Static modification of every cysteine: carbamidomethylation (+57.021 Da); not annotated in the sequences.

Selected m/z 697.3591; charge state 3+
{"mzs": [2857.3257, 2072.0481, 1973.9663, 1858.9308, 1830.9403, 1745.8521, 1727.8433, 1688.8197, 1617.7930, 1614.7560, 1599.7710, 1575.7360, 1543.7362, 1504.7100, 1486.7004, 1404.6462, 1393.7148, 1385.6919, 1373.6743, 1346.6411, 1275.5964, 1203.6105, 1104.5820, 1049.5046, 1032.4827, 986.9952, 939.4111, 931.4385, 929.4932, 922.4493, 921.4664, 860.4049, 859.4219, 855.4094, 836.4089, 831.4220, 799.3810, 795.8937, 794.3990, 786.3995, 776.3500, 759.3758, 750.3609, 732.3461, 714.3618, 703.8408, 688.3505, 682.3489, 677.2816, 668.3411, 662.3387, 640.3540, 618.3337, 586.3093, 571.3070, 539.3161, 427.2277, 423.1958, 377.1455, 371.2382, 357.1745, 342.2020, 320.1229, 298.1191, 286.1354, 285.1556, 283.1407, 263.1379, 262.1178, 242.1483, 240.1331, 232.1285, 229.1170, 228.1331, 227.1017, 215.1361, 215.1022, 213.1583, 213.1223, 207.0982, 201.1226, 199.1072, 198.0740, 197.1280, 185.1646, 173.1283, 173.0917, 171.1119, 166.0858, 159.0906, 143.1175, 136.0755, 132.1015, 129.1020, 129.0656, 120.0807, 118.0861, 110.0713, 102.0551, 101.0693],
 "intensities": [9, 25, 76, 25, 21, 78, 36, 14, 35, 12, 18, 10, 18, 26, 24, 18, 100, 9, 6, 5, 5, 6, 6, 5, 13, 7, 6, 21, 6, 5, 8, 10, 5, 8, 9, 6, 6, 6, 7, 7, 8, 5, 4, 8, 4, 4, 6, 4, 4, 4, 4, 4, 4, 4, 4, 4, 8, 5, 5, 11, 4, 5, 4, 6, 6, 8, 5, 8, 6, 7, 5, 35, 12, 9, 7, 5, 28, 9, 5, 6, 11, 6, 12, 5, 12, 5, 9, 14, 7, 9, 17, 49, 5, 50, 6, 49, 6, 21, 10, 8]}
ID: FNDAQRQATKDAGTIAGLNV
How sure: 0.99
Other possibilities: none
Modifications: none | Elemental formula: C88H144N28O31 | Precursor error: +0.1 ppm | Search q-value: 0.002 | From protein: Endoplasmic reticulum chaperone BiP (Hspa5, P20029) | Organism: Mus musculus | Stretches of unproven order: F1-N2, A4-R6, K10-D11, G13-T14
Peaks accounted for: 101.0693 Imm-Q; 118.0861 y1; 120.0807 Imm-F; 215.1022 y2-NH3; 232.1285 y2; 242.1483 int. IAG; 262.1178 b2; 285.1556 int. GLN; 377.1455 b3; 571.3070 y12-H2O^2; 732.3461 b6; 836.4089 b16-NH3^2; 860.4049 b7; 921.4664 b18-NH3^2; 931.4385 b8; 986.9952 b19^2; 1032.4827 b9; 1275.5964 b11; 1346.6411 b12; 1486.7004 b14-H2O; 1504.7100 b14; 1599.7710 b15-H2O; 1617.7930 b15; 1688.8197 b16; 1727.8433 b17-H2O; 1745.8521 b17; 1830.9403 a18; 1858.9308 b18

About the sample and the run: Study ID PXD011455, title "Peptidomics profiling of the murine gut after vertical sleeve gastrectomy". Biological source: Mus musculus. Experimental condition: extract: 80% acetonitrile supernatant, HLB solid phase extraction, reduced and alkylated peptides. Data were acquired on peptides that had not been treated with a protease. The instrument used was Q Exactive.